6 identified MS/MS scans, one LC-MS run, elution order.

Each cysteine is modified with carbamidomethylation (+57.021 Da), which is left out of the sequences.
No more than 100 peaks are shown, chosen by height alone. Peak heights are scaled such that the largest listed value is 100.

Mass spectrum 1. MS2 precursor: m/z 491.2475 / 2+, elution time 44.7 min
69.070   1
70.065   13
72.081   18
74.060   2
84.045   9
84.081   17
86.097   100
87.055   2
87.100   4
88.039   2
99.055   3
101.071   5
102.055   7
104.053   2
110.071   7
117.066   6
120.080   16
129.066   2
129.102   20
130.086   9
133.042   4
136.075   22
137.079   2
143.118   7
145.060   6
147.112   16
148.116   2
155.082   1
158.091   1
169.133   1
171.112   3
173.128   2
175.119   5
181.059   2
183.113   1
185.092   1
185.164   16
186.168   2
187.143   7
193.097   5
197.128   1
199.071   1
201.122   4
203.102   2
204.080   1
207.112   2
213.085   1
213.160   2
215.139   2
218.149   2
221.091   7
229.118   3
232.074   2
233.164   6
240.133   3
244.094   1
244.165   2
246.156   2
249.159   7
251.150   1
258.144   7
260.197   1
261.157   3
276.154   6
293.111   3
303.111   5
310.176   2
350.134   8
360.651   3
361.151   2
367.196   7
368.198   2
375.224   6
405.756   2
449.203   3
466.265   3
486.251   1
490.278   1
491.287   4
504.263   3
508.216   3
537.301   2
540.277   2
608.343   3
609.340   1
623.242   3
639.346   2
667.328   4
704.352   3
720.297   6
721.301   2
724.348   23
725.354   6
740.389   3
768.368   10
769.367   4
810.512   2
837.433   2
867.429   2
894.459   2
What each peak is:
mz,ion
147.112,y1
276.154,y2
375.224,y3
504.263,y4
667.328,y5
724.348,y6
837.433,y7
894.459,y8
145.060,b2
258.144,b3
129.102,y1-H2O
130.086,y1-NH3
486.251,y4-H2O
240.133,b3-H2O
117.066,a2
143.118,GL-CO internal
171.112,GL internal
193.097,GY-CO internal
201.122,EV-CO internal
221.091,GY internal
229.118,EV internal
293.111,YE internal
350.134,GYE internal
449.203,GYEV internal
72.081,immonium V
84.045,immonium E-H2O
84.081,immonium K-NH3
86.097,immonium L/I
102.055,immonium E
136.075,immonium Y
87.100,immonium L/I isotope
137.079,immonium Y isotope
148.116,y1 isotope
725.354,y6 isotope
Likeliest peptide: SGLGYEVEK
Posterior probability: 99%
Modified residues: none
Formula: C43H68N10O16
Share of listed intensity explained: 61%
Measured neutral mass: 980.480 Da
Likely also present: LVCAAVGYK [z=2] - b2 213.160, y2 310.176, y3 367.196, y4 466.265, y5 537.301, y6 608.343, y7 768.368

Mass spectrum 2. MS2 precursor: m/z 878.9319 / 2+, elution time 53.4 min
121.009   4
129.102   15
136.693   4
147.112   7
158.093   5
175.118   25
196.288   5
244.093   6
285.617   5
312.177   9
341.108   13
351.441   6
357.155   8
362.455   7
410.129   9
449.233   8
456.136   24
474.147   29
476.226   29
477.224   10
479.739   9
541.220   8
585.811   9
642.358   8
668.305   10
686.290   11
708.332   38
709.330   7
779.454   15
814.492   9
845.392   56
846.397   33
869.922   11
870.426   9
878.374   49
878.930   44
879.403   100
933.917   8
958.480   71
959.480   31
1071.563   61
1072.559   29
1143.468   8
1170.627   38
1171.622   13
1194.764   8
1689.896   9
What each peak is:
mz,ion
175.118,y1
312.177,y2
449.233,y3
708.332,y5
845.392,y6
958.480,y7
479.739,y7++
1071.563,y8
1170.627,y9
585.811,y9++
642.358,y10++
244.093,b2
474.147,b4
686.290,b6
158.093,y1-NH3
341.108,b3-H2O
456.136,b4-H2O
869.922,parent-H2O++
878.930,parent++
709.330,y5 isotope
846.397,y6 isotope
870.426,parent-H2O++ isotope
959.480,y7 isotope
1072.559,y8 isotope
1171.622,y9 isotope
Likeliest peptide: ENDDIVILHCVHHR
Posterior probability: 99%
Modified residues: only the fixed ones
Formula: C74H117N25O23S
Share of listed intensity explained: 64%
Measured neutral mass: 1755.849 Da

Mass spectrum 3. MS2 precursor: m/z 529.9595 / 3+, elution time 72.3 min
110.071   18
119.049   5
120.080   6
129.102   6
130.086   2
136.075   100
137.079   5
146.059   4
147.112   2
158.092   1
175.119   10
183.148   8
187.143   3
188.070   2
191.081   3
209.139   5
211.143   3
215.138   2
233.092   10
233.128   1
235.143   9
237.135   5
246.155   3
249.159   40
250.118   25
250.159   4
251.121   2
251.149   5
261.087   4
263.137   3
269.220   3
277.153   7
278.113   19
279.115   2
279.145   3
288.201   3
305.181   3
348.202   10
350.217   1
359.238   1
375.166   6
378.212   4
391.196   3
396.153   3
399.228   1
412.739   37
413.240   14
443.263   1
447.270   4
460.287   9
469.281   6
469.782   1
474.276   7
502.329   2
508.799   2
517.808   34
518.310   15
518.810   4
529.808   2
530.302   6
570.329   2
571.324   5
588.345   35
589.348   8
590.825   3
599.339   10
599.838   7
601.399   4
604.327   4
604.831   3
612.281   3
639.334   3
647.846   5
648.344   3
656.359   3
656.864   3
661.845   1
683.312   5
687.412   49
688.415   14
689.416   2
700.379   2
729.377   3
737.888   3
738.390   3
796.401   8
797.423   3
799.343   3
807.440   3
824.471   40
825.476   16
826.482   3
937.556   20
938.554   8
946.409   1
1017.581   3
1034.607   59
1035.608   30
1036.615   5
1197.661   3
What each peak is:
mz,ion
175.119,y1
246.155,y2
359.238,y3
460.287,y4
588.345,y5
687.412,y6
824.471,y7
412.739,y7++
937.556,y8
469.281,y8++
1034.607,y9
517.808,y9++
1197.661,y10
599.339,y10++
656.359,y11++
737.888,y12++
277.153,b2
391.196,b3
158.092,y1-NH3
443.263,y4-NH3
570.329,y5-H2O
807.440,y7-NH3
1017.581,y9-NH3
508.799,y9-H2O++
590.825,y10-NH3++
647.846,y11-NH3++
729.377,y12-NH3++
249.159,a2
183.148,PL-CO internal
187.143,TL-CO internal
209.139,HV-CO internal
211.143,PL internal
215.138,TL internal
237.135,HV internal
250.118,YN-CO internal
251.149,LH internal
278.113,YN internal
348.202,PLH internal
350.217,LHV internal
375.166,NYP internal
447.270,PLHV internal
110.071,immonium H
136.075,immonium Y
137.079,immonium Y isotope
251.121,YN-CO internal isotope
279.115,YN internal isotope
413.240,y7++ isotope
469.782,y8++ isotope
518.310,y9++ isotope
518.810,y9++ 2nd isotope
589.348,y5 isotope
599.838,y10++ isotope
648.344,y11-NH3++ isotope
656.864,y11++ isotope
688.415,y6 isotope
689.416,y6 2nd isotope
738.390,y12++ isotope
825.476,y7 isotope
826.482,y7 2nd isotope
938.554,y8 isotope
1035.608,y9 isotope
1036.615,y9 2nd isotope
Likeliest peptide: LYNYPLHVQTLAR
Posterior probability: 99%
Modified residues: none
Formula: C74H114N20O19
Share of listed intensity explained: 84%
Measured neutral mass: 1586.857 Da

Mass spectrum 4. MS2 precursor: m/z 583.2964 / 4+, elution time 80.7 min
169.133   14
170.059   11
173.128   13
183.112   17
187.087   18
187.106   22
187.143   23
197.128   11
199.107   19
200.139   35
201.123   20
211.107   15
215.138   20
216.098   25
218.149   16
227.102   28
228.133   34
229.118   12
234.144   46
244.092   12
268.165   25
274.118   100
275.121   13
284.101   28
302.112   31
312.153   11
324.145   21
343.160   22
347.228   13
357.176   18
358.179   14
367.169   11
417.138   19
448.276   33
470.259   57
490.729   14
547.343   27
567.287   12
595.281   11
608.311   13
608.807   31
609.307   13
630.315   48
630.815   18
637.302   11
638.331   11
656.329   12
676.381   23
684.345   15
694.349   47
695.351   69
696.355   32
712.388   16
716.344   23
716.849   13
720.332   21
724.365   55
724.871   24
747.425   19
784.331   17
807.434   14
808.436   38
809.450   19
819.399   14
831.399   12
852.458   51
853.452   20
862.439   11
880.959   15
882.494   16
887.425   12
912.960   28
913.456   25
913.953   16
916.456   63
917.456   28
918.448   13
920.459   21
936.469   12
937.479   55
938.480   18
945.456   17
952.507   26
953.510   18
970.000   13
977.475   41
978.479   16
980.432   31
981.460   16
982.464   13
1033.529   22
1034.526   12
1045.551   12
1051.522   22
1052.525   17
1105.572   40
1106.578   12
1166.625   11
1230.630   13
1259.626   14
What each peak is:
mz,ion
637.302,y5
784.331,y6
490.729,y8++
716.344,y11++
215.138,b2
608.311,b15+++
720.332,y6-CH4SO
819.399,y7-CH4SO
916.456,y8-CH4SO
1230.630,y10-CH4SO
684.345,y11-CH4SO++
197.128,b2-H2O
312.153,b3-NH3
187.143,a2
716.849,y11++ isotope
917.456,y8-CH4SO isotope
Likeliest peptide: LTNLDLTQHWKPVM(ox)EVM(ox)SR
Posterior probability: 90%
Modified residues: oxidation on M14 and oxidation on M17
Formula: C101H164N28O31S2
Share of listed intensity explained: 14%
Measured neutral mass: 2329.156 Da

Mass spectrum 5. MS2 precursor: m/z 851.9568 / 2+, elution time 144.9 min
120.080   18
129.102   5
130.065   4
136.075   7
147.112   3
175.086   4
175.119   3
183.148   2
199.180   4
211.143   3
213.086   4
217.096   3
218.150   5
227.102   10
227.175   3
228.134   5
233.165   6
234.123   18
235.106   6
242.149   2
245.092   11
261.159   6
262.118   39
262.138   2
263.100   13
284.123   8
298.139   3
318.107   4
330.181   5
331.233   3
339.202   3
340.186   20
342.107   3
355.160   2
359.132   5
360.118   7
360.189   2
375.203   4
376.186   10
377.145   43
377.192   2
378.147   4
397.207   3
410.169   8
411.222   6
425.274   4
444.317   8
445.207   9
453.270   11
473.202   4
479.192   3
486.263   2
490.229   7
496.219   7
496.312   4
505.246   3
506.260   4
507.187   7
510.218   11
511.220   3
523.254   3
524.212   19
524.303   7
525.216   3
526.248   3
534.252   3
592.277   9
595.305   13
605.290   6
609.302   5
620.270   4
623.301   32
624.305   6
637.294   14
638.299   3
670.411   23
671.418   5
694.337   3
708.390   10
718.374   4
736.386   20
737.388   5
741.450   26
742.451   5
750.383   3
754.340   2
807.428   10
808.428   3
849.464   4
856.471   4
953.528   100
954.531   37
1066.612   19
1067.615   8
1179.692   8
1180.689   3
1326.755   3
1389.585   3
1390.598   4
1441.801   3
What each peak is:
mz,ion
147.112,y1
218.150,y2
331.233,y3
444.317,y4
670.411,y6
741.450,y7
856.471,y8
953.528,y9
1066.612,y10
1179.692,y11
1326.755,y12
1441.801,y13
262.118,b2
377.145,b3
524.212,b4
637.294,b5
750.383,b6
129.102,y1-H2O
245.092,b2-NH3
359.132,b3-H2O
360.118,b3-NH3
507.187,b4-NH3
620.270,b5-NH3
234.123,a2
496.219,a4
609.302,a5
183.148,IP-CO internal
199.180,LI-CO internal
211.143,IP internal
213.086,PD internal
227.102,PE internal
227.175,LI internal
233.165,FL-CO internal
235.106,FD-CO internal
261.159,FL internal
263.100,FD internal
284.123,PDA internal
298.139,APE internal
340.186,PEL internal
376.186,DFL internal
397.207,IPDA internal
410.169,FDF internal
411.222,APEL internal
453.270,PELI internal
510.218,PDAPE internal
523.254,FDFL internal
524.303,PELIA internal
623.301,PDAPEL internal
120.080,immonium F
377.192,DFL internal isotope
378.147,b3 isotope
511.220,PDAPE internal isotope
525.216,b4 isotope
624.305,PDAPEL internal isotope
638.299,b5 isotope
671.418,y6 isotope
742.451,y7 isotope
954.531,y9 isotope
1067.615,y10 isotope
1180.689,y11 isotope
Likeliest peptide: NFDFLIPDAPELIAK
Posterior probability: 99%
Modified residues: none
Formula: C81H123N17O23
Share of listed intensity explained: 78%
Measured neutral mass: 1701.899 Da

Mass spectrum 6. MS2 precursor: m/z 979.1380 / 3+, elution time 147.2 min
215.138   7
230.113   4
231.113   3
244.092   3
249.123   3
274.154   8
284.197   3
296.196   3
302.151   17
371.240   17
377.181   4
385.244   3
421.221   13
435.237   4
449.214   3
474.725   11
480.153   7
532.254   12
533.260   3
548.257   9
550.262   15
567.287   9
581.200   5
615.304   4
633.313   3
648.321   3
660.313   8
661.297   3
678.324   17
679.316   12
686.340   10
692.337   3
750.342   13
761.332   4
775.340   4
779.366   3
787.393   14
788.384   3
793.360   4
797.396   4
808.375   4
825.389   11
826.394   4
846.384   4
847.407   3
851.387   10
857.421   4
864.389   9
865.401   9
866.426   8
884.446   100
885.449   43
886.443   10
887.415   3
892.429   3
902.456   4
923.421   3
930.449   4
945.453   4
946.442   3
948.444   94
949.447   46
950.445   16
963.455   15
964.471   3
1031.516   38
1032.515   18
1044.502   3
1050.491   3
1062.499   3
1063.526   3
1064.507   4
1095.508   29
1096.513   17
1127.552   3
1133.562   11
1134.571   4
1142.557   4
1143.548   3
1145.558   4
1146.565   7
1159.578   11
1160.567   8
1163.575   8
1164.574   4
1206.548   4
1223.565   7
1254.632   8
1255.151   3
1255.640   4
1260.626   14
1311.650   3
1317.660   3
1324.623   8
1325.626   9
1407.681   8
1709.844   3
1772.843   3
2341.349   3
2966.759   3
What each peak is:
mz,ion
435.237,y3
550.262,y4
679.316,y5
750.342,y6
851.387,y7
948.444,y8
474.725,y8++
1095.508,y9
548.257,y9++
1223.565,y10
1324.623,y11
1772.843,y15
284.197,b3
385.244,b4
692.337,b6
864.389,b8
963.455,b9
1163.575,b11
1260.626,b12
1317.660,b13
371.240,y3-CH4SO
532.254,y4-H2O
615.304,y5-CH4SO
661.297,y5-H2O
686.340,y6-CH4SO
787.393,y7-CH4SO
884.446,y8-CH4SO
930.449,y8-H2O
1031.516,y9-CH4SO
1159.578,y10-CH4SO
1206.548,y10-NH3
1407.681,y12-CH4SO
846.384,b8-H2O
945.453,b9-H2O
1044.502,b10-H2O
1145.558,b11-H2O
302.151,PGF internal
377.181,FTQ internal
449.214,PGFF internal
480.153,CFGD internal
678.324,PGFFTQ internal
533.260,y4-H2O isotope
885.449,y8-CH4SO isotope
949.447,y8 isotope
950.445,y8 2nd isotope
1032.515,y9-CH4SO isotope
1096.513,y9 isotope
1164.574,b11 isotope
1325.626,y11 isotope
Likeliest peptide: AVLTCFGDVVTPGFFTQFPTAEDIM(ox)R
Posterior probability: 99%
Modified residues: oxidation on M25
Formula: C133H199N31O40S2
Share of listed intensity explained: 74%
Measured neutral mass: 2934.392 Da

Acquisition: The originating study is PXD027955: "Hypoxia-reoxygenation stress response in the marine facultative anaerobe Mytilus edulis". The biological source of the sample is Mytilus edulis. Digestive gland mitochondria; Pro-Q Diamond phosphoprotein enrichment; short SDS-PAGE, in-gel reduction, alkylation, trypsin digestion, StageTip cleanup; nano-LC reversed phase ESI-MS/MS on Q Exactive Plus, label-free. Recorded for this sample: material: digestive gland mitochondria; extract: phosphoprotein enrichment; treatment: hypoxia-reoxygenation (10 min anoxia, 15 min reoxygenation). Cleaved with trypsin.